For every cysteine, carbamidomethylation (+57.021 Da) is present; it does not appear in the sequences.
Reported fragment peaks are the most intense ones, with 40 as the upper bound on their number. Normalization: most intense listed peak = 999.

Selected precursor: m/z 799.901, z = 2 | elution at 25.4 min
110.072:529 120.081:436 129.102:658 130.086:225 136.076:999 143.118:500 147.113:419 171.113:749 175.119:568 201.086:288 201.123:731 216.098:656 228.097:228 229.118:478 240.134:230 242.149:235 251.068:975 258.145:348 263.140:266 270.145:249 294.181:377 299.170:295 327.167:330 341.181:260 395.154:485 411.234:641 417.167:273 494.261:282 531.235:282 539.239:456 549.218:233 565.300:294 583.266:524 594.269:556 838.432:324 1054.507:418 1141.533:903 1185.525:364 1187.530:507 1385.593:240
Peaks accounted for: 120.081 (imm(F)), 129.102 (y1-H2O), 130.086 (y1-NH3), 143.118 (a2), 147.113 (y1), 171.113 (b2), 240.134 (b3-H2O), 258.145 (b3), 294.181 (y2), 327.167 (b4-H2O), 494.261 (y4), 565.300 (y5), 838.432 (y8), 1054.507 (y10), 1141.533 (y11)
Candidates, best first:
1) VASSLSSETTAAAEFK (very high)
Modified residues: none | Molecular formula: C68H111N17O27 | Calculated mass: 1597.7835 Da | Explained intensity: 36% | Cleavages seen: 9 of 15 | Precursor neutral mass: 1597.787 Da | Specificity: one end was not made by the enzyme | Stretches of unproven order: V1-A2, S4-L5, S7-E8, T9-A11, A13-E14

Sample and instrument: The sample: organism: Heteractis magnifica; material: tentacle tissue. Digestion enzyme: trypsin. Spectra were recorded on Q Exactive using HCD fragmentation.